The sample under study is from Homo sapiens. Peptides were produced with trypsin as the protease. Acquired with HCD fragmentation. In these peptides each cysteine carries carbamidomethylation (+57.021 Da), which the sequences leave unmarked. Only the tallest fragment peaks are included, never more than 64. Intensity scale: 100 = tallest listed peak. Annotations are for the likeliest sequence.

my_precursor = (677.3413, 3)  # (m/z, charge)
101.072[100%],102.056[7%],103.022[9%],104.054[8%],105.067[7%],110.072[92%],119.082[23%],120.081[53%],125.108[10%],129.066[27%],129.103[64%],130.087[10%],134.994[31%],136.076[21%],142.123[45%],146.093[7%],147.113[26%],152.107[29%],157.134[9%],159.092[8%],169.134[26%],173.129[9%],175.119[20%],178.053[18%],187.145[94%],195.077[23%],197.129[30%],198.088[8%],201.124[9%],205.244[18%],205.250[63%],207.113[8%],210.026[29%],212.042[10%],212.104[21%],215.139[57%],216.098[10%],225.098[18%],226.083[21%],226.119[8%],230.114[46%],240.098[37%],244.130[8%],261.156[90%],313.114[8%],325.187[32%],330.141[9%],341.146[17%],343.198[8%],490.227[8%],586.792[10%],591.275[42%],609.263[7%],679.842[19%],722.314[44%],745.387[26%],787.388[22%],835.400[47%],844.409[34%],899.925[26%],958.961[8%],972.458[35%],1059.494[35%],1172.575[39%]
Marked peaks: y1 at 147.11, y2 at 261.16, y4 at 490.23, y5 at 591.28, y6 at 722.31, y7 at 835.40, y8 at 972.46, y9 at 1059.49, y10 at 1172.58, y10^2 at 586.79, y12^2 at 679.84, y14^2 at 787.39, y15^2 at 844.41, y17^2 at 958.96, b2 at 215.14, b3 at 343.20, y1-H2O at 129.10, y1-NH3 at 130.09, y2-NH3 at 244.13, y16-NH3^2 at 899.93, b2-H2O at 197.13, b3-H2O at 325.19, a2 at 187.15, internal-LS-CO at 173.13, internal-SQ-H2O at 198.09, internal-LS at 201.12, internal-TQ-H2O at 212.10, internal-SQ at 216.10, internal-SH at 225.10, internal-TQ at 230.11, internal-QNS at 330.14, Q immonium at 101.07, M immonium at 104.05, H immonium at 110.07
Assignment: LTQNSQSVLSHLMTNDNK
Confidence: 99%
Chemical formula: C83H140N26O31S; Precursor error: +6.0 ppm; Bonds covered: 14 of 17; Source protein: G-protein-signaling modulator 2 (GPSM2, P81274); Species: Homo sapiens; Precursor neutral mass: 2029.002 Da